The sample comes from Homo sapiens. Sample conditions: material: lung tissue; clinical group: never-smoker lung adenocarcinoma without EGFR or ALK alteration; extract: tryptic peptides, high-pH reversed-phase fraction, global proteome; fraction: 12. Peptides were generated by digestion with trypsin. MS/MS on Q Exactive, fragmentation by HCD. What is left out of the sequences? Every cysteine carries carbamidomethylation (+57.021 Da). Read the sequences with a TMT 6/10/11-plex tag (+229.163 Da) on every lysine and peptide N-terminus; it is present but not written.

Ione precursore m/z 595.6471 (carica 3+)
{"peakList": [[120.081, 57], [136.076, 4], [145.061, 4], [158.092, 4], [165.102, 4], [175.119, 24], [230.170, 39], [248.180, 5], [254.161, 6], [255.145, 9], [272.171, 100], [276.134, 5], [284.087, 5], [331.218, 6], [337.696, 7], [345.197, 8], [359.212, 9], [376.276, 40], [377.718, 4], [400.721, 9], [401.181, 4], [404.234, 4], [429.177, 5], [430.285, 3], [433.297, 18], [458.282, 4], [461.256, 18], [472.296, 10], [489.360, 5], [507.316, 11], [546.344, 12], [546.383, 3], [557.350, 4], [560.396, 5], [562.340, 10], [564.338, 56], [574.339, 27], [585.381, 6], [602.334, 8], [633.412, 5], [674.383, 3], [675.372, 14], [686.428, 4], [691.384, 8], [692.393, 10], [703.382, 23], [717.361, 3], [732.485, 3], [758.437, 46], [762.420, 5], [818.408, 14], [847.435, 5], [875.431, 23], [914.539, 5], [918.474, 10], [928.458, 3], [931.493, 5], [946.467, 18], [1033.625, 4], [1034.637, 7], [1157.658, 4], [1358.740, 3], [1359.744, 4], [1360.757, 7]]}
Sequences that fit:
1. SSGIEN(+0.98)GAFQGMK (0.99)
Modifications: deamidation on N6
Chemical formula: C71[13C]8H127N17[15N]2O25S
Monoisotopic mass: 1783.9180 Da
Precursor mass error: +0.8 ppm
Cleavages seen: 11 of 12
Source protein: Decorin (DCN, P07585)
Order taken from the database: S1-S2
Fragment matches:
y1: 376.28
y2: 507.32
y2^2: 254.16
y3: 564.34
y4: 692.39
b2: 404.23
b3: 461.26
b4: 574.34
b5: 703.38
b6: 818.41
b7: 875.43
b8: 946.47
y4-H2O: 674.38
y4-NH3: 675.37
b8-H2O: 928.46
a4: 546.34
a7: 847.44
a8: 918.47
internal SG: 145.06
internal FQ: 276.13
immonium F: 120.08
whole tag: 230.17